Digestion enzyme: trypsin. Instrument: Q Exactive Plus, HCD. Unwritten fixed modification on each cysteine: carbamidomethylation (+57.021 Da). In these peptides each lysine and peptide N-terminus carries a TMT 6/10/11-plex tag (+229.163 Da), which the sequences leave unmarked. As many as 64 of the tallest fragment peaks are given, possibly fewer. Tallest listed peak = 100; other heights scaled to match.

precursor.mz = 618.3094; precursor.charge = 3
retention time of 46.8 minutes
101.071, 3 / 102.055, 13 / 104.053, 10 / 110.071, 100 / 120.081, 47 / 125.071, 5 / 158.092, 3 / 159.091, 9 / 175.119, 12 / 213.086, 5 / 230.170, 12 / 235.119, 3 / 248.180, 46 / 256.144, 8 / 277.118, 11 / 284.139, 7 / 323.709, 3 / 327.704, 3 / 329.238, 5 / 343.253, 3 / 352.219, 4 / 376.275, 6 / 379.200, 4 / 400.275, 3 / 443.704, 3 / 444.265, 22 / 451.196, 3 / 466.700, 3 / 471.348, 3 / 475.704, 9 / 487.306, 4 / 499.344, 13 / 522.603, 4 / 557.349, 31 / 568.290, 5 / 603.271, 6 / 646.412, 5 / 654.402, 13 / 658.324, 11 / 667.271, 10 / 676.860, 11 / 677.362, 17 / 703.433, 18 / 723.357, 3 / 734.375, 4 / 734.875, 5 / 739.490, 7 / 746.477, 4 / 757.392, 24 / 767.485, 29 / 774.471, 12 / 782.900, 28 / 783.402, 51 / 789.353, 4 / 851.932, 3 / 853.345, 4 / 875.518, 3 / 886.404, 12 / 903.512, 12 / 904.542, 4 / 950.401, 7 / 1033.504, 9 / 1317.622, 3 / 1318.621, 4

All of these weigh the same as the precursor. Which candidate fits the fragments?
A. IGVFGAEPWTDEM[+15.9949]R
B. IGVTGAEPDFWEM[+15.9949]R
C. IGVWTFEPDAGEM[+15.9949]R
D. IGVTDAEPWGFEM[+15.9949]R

Option A, IGVFGAEPWTDEM[+15.9949]R. A count of matched b and y ions gives 13 for A, 5 for B, 5 for C and 5 for D.

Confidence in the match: 99%
Matched peaks: y1 = 175.12 | y3 = 451.20 | y5 = 667.27 | y6 = 853.35 | y7 = 950.40 | y7++ = 475.70 | b1 = 343.25 | b2 = 400.28 | b3 = 499.34 | b4 = 646.41 | b5 = 703.43 | b6 = 774.47 | b7 = 903.51 | y1-NH3 = 158.09 | y5-CH4SO = 603.27 | y6-CH4SO = 789.35 | y7-CH4SO = 886.40 | y7-CH4SO++ = 443.70 | y7-H2O++ = 466.70 | a3 = 471.35 | a6 = 746.48 | a7 = 875.52 | imm(E) = 102.06 | imm(M) = 104.05 | imm(F) = 120.08 | imm(W) = 159.09 | tag ion = 230.17